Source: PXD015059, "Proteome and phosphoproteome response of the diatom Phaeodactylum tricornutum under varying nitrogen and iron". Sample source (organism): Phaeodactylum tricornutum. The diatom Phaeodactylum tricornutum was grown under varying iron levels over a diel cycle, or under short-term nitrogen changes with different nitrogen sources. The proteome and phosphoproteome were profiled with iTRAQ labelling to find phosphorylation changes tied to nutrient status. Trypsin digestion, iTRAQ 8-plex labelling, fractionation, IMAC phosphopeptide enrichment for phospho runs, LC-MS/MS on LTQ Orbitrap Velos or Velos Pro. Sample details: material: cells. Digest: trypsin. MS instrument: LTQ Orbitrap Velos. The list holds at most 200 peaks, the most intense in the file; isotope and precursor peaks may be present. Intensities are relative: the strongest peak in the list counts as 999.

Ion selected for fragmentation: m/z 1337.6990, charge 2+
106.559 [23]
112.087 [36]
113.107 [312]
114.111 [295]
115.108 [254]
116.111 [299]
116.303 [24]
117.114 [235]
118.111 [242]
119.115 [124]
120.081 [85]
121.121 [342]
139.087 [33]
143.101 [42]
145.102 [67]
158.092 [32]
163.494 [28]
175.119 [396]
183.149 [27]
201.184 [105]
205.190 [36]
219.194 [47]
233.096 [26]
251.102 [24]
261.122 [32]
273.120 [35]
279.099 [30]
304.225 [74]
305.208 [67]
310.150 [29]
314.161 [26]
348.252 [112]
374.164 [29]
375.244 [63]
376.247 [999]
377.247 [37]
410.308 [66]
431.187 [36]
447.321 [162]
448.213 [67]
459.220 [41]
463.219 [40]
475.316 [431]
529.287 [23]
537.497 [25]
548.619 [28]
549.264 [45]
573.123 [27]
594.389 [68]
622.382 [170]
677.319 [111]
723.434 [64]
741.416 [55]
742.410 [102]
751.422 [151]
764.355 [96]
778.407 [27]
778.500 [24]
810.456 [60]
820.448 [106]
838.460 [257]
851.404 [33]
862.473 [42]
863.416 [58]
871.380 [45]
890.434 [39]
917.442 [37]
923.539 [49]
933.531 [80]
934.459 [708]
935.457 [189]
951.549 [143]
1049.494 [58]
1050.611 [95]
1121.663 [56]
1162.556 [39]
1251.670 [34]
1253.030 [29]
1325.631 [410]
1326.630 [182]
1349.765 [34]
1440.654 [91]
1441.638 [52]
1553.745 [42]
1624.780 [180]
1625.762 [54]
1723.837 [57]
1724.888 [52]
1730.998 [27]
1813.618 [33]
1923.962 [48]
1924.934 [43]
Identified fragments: 175.119 (y1), 448.213 (y4), 549.264 (y5), 677.319 (y7), 764.355 (y8), 863.416 (y9), 934.459 (y10), 1049.494 (y11), 1162.556 (y12), 1325.631 (y13), 1440.654 (y14), 1553.745 (y15), 1624.780 (y16), 1723.837 (y17), 1923.962 (y19), 376.247 (b1), 475.316 (b2), 622.382 (b3), 751.422 (b4), 838.460 (b5), 951.549 (b6), 1050.611 (b7), 1121.663 (b8), 1349.765 (b10), 158.092 (y1-NH3), 273.120 (y2-NH3), 374.164 (y3-NH3), 431.187 (y4-NH3), 917.442 (y10-NH3), 820.448 (b5-H2O), 933.531 (b6-H2O), 348.252 (a1), 447.321 (a2), 594.389 (a3), 723.434 (a4), 251.102 (int. DY-CO), 279.099 (int. DY), 463.219 (int. VFES), 112.087 (imm(R-NH3)), 113.107 (tag reporter), 114.111 (tag reporter), 115.108 (tag reporter), 116.111 (tag reporter), 117.114 (tag reporter), 118.111 (tag reporter), 119.115 (tag reporter), 121.121 (tag reporter), 377.247 (b1 isotope), 935.457 (y10 isotope), 1326.630 (y13 isotope)
Matches: {"[iTRAQ8plex]-AVFESLVAIDYIDAVSGATGTDR": 0.99}
PTMs: an iTRAQ 8-plex tag on the N-terminus; Chemical formula: C111[13C]7H188N29[15N]O40; Monoisotopic mass: 2673.3804 Da; Backbone bonds with an ion: 19 of 22; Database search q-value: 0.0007; Source protein: GST C-terminal domain-containing protein (PHATRDRAFT_45899, B7FZ32); Protein positions: 132-154; Species: Phaeodactylum tricornutum; Order not shown by the fragments: G17-A18, G20-D22